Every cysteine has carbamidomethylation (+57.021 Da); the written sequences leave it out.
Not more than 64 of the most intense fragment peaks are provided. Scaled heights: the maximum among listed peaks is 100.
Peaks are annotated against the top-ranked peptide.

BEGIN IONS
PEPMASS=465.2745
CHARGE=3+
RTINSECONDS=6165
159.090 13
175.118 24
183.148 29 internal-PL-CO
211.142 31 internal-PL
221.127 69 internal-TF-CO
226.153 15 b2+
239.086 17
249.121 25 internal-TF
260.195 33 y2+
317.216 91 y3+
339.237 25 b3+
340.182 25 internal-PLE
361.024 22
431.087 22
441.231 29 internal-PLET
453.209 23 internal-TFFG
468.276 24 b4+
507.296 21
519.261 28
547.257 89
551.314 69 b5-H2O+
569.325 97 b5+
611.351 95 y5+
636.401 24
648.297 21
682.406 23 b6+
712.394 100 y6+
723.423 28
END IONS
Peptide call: KPLETLTFFGIK, probability 99%
Modifications: none
Formula: C68H108N14O17
Matched intensity: 72%
Cleavages seen: 8 of 11
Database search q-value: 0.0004

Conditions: Proteolytic enzyme: trypsin. Acquisition was done on Q Exactive.